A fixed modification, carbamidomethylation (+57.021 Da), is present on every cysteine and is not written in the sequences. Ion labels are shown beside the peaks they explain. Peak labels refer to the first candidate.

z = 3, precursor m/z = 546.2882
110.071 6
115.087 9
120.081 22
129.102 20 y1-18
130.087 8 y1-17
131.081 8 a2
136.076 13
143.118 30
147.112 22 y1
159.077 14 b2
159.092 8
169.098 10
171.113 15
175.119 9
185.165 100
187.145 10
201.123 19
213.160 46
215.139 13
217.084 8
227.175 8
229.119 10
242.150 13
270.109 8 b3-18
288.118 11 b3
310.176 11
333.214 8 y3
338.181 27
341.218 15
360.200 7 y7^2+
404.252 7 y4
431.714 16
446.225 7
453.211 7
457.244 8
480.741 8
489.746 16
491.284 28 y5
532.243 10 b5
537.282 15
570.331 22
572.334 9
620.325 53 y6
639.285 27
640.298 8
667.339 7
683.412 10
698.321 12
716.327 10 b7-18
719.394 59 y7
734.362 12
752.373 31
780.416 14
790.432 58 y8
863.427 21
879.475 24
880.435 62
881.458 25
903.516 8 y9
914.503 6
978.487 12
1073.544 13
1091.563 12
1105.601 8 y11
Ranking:
- ASEMITTLAVESASVK 99%
Molecular formula: C69H121N17O26S
Calculated mass: 1635.8389 Da
Source protein: A-kinase anchor protein 12 (Akap12, Q9WTQ5)
Position in protein: 1589-1604
Residues the ladder does not order: A1-S2, M4-I5, S14-V15

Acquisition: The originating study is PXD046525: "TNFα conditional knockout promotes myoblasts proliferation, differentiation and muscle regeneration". organism=Mus musculus. The sample: material: primary myoblasts; genotype: floxed control (Tnf flox); time: 2 days differentiation; extract: cytoplasmic protein fraction. Peptides were produced with trypsin as the protease. Mass spectrometer: Orbitrap Exploris 480. Fragmentation method: HCD.